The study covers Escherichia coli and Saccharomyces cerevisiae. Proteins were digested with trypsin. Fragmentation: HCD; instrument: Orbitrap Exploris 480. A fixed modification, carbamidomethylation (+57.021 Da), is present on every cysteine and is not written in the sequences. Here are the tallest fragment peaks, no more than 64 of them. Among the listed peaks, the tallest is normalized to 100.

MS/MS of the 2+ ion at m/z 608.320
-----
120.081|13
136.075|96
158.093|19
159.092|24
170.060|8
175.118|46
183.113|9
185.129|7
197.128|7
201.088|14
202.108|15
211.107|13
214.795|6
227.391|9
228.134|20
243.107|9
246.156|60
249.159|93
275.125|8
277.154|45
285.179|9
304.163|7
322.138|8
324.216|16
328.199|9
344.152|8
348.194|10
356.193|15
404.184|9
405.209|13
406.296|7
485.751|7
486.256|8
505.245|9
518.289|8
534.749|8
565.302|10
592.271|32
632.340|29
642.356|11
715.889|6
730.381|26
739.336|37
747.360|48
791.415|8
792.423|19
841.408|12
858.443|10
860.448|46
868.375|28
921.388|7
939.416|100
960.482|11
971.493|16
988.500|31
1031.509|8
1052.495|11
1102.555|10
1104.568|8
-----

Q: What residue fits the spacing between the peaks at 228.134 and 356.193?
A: Subtraction gives 128.059, which matches the residue mass of glutamine (Q) (128.059).

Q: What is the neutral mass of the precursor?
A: Result 1214.625 Da; calc: (m/z − 1.00728) × 2.

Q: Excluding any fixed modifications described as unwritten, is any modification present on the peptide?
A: None.

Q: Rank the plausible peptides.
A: LNQLDNLTER - 99%

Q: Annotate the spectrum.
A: 747.360 y6, 175.118 y1, 860.448 y7, 988.500 y8, 632.340 y5, 228.134 b2, 158.093 y1-NH3, 971.493 y8-NH3, 356.193 b3, 211.107 b2-NH3, 405.209 y3, 1102.555 y9, 328.199 a3, 518.289 y4, 485.751 y8-H2O(2+), 304.163 y2

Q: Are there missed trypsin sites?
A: Count: 0.

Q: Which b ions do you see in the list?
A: b2 and b3.

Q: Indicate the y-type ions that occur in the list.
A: y1, y2, y3, y4, y5, y6, y7, y8 and y9.